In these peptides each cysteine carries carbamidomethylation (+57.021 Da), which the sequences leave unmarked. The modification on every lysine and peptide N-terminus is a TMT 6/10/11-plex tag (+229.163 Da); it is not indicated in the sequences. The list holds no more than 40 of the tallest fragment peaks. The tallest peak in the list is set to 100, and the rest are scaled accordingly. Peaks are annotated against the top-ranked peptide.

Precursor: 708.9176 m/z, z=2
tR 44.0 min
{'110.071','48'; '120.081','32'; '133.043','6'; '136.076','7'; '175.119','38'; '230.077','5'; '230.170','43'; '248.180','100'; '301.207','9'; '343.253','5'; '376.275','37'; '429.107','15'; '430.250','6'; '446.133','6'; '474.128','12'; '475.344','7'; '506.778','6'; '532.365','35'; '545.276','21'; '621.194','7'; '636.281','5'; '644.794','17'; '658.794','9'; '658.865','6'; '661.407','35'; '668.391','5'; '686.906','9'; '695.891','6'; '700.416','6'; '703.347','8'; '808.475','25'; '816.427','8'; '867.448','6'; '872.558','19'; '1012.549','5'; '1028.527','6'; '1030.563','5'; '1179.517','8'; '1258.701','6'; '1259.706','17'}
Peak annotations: 175.119 y1; 872.558 y8; 301.207 b1; 430.250 b2; 545.276 b3; 703.347 b5; 816.427 b6; 1030.563 b8; 1012.549 b8-H2O; 230.170 intact tag
Interpretation: AEDGTILTLVR
Est. probability: 99%
Other possibilities: nothing close
PTMs: only the fixed ones
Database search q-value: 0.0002
Species: Oceanidesulfovibrio marinus
Stretches of unproven order: G4-T5, L7-T8, L9-V10

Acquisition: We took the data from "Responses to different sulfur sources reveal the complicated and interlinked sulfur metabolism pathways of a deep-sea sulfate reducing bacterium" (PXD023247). organism=Oceanidesulfovibrio marinus. Conditions of this sample: run type: fraction series; strain: CS1; material: cells. enzyme=trypsin. The fragmentation method was HCD, and the measurements were made on Q Exactive Plus.